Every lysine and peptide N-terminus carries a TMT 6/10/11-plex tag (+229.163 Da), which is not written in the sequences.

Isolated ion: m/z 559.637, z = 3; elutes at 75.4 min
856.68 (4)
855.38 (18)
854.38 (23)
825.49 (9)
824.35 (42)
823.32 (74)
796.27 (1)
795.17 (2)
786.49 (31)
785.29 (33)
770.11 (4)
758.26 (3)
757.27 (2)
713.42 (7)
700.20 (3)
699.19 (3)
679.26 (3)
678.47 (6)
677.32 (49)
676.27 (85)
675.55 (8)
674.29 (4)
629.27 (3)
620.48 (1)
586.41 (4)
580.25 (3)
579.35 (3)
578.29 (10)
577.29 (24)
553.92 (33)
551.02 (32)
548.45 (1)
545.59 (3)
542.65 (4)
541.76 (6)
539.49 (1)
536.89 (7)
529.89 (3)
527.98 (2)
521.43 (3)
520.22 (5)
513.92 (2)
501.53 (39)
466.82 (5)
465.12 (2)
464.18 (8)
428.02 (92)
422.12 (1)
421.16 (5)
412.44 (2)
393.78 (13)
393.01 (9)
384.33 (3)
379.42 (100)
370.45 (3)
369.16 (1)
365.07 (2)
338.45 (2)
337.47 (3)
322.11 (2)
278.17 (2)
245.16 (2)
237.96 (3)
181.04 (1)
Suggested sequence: SFPDFPT(-h2o)PGVVFR
Posterior probability: 90%
Formula: C79[13C]4H118N17[15N]O19
Calculated monoisotopic mass: 1675.8925 Da
Intensity explained: 73%
Backbone bonds with an ion: 9 of 12
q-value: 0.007
Protein match: Adenine phosphoribosyltransferase (APRT, P07741)
Position in protein: 15-27
Taxon: Homo sapiens
Residues the ladder does not order: S1-F2, P3-D4, F12-R13
Peak annotations: 322.11 -> y2; 421.16 -> y3; 520.22 -> y4; 577.29 -> y5; 674.29 -> y6; 379.42 -> y7²⁺; 854.38 -> y8; 428.02 -> y8²⁺; 501.53 -> y9²⁺; 464.18 -> b2; 676.27 -> b4; 823.32 -> b5; 551.02 -> b8²⁺; 553.92 -> precursor-H2O³⁺; 422.12 -> y3 isotope; 465.12 -> b2 isotope; 578.29 -> y5 isotope; 677.32 -> b4 isotope; 824.35 -> b5 isotope

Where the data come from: Sample source (organism): Homo sapiens. Conditions of this sample: material: nuclear lysate; extract: streptavidin enrichment of biotin-tagged chromatin proteins. Digestion enzyme: trypsin. The fragmentation method was CID, and the measurements were made on LTQ Orbitrap. Low-resolution MS/MS; allow 0.5 m/z on fragment masses.